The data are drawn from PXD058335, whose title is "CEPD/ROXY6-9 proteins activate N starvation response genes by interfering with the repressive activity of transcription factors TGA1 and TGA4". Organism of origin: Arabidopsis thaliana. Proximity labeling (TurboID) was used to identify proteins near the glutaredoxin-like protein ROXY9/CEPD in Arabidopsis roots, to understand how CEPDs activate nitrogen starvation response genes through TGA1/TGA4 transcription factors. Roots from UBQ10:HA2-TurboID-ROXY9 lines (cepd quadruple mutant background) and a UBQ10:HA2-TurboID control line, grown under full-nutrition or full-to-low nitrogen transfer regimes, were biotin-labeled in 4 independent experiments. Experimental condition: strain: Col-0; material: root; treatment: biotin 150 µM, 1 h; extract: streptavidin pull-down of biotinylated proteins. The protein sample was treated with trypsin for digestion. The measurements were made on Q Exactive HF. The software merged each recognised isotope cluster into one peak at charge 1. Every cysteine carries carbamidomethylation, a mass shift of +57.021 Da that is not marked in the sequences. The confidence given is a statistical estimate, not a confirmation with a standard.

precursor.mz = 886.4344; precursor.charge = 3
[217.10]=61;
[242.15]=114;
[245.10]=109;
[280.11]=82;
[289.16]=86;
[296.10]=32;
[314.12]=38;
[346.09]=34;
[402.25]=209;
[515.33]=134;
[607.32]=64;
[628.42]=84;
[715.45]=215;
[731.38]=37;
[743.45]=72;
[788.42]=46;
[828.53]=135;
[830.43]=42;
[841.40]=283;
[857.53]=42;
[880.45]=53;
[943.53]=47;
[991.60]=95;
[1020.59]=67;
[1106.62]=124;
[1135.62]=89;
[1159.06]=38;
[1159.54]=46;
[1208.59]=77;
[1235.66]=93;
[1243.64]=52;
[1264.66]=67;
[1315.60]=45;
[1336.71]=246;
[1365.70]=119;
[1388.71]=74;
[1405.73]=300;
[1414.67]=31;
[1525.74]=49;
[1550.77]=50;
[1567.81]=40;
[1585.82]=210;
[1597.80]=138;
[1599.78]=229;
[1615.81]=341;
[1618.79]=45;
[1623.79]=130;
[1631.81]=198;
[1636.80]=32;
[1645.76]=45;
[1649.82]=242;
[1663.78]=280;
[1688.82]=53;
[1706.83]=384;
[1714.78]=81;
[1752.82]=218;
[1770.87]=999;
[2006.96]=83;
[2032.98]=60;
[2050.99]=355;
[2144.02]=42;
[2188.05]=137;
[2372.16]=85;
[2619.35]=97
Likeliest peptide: LQVEHPVTEMIVGQDLVEWQIR plus a calcium ion in place of two protons (+37.947 Da), site not determined, about even
Precursor neutral mass: 2656.281 Da
Peaks accounted for: 242.15: b2 | 607.32: b5 | 731.38: y5 | 880.45: p-H2O+++ | 943.53: y7 | 1159.06: y19++ | 1208.59: y20++ | 1243.64: y10 | 1315.60: b11 | 1414.67: b12 | 1714.78: b15 | 2032.98: y17-H2O | 2050.99: y17 | 2188.05: y18